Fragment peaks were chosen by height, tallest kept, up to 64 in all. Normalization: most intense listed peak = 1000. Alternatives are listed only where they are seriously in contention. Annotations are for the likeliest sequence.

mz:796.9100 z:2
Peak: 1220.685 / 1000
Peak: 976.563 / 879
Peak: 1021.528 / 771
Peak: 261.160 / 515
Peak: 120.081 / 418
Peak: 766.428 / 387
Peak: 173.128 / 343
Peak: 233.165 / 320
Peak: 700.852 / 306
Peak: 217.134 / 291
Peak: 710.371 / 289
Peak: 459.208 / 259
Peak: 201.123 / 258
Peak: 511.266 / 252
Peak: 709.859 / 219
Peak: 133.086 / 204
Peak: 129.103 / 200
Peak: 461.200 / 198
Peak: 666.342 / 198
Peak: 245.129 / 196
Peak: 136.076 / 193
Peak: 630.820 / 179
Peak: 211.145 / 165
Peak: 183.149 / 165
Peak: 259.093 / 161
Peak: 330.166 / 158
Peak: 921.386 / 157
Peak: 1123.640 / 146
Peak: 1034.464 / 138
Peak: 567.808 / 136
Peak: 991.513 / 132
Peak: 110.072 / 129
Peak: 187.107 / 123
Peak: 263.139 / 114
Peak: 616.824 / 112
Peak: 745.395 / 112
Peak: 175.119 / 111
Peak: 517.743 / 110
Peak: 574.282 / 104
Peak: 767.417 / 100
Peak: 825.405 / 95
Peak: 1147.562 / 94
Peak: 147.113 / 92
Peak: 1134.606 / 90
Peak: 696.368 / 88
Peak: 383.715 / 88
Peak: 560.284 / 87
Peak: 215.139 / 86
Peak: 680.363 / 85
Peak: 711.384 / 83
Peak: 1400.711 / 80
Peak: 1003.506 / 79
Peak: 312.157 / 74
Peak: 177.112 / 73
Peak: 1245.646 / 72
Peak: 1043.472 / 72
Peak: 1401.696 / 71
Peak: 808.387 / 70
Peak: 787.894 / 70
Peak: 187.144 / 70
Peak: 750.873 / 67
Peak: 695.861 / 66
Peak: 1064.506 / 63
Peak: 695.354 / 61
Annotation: 173.128 (a2), 201.123 (b2), 312.157 (b3-18), 330.166 (b3), 459.208 (b4), 825.405 (y8), 921.386 (b8), 1003.506 (y10-18), 1021.528 (y10), 1034.464 (b9), 1134.606 (y11), 1147.562 (b10), 1245.646 (y12-18)
Ranked matches:
1. SLEELPVDIILASVG and a calcium ion in place of two protons (+37.947 Da), position not fixed by the fragments - 90%
Protein: Coatomer subunit gamma-1 (COPG1, Q9Y678); Organism: Homo sapiens; Precursor neutral mass: 1591.805 Da

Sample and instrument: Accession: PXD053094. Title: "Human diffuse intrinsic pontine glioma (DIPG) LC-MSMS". Sampled organism(s): Homo sapiens. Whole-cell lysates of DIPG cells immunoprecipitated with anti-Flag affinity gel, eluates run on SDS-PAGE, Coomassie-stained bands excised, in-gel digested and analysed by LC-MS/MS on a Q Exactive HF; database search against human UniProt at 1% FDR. The peptides result from digestion with trypsin. The instrument in this experiment was Q Exactive HF; ions were fragmented by HCD.